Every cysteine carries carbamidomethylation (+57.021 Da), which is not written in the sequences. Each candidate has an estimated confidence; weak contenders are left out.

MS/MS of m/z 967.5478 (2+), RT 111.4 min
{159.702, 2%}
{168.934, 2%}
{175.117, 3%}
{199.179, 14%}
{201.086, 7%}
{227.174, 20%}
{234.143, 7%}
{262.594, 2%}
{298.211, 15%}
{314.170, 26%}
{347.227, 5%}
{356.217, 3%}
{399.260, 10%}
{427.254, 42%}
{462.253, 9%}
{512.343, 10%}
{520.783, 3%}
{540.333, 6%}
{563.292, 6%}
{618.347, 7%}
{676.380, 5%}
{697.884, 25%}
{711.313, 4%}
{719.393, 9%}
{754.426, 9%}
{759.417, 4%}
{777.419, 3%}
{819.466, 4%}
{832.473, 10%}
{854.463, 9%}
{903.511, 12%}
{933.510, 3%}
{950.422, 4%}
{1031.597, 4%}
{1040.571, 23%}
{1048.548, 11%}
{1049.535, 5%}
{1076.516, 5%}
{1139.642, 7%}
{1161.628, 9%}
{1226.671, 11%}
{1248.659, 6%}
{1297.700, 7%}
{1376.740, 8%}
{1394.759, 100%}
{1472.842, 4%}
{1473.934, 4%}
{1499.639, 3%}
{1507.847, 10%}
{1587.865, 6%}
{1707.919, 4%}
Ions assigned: {"1394.759": "y14", "427.254": "b4", "314.170": "int. LAE", "697.884": "y14 2+", "1040.571": "y10", "227.174": "b2", "298.211": "b3", "199.179": "a2", "903.511": "y9", "1226.671": "y12", "399.260": "a4", "512.343": "a5", "832.473": "y8", "1507.847": "y15", "854.463": "y17 2+", "719.393": "y7", "462.253": "y4", "754.426": "y15 2+", "1376.740": "y14-H2O", "1297.700": "y13", "234.143": "y2", "201.086": "int. AE", "1139.642": "y11", "618.347": "y6", "1587.865": "b16", "540.333": "b5", "563.292": "int. PASVHA", "347.227": "y3", "1031.597": "b10", "1707.919": "y17", "1472.842": "b15", "520.783": "y10 2+"}
Suggested sequence: LLAELPASVHALTGVDLSK
Estimated confidence: 0.99
Mods: none
Chemical formula: C87H148N22O27
Calculated monoisotopic mass: 1933.0884 Da
Share of listed intensity explained: 84%
Backbone bonds with an ion: 15 of 18
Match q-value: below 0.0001
Protein match: Flotillin-2 (FLOT2, Q14254)
Protein positions: 398-416
Species: Homo sapiens

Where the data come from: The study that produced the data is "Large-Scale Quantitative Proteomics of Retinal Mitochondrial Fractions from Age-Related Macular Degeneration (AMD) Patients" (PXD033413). Taxon: Homo sapiens. Sample conditions: material: retinal pigment epithelium, organelle-enriched fraction; clinical group: early AMD (Minnesota Grading System stage 2). The protein sample was treated with trypsin for digestion. The instrument in this experiment was Orbitrap Fusion Lumos.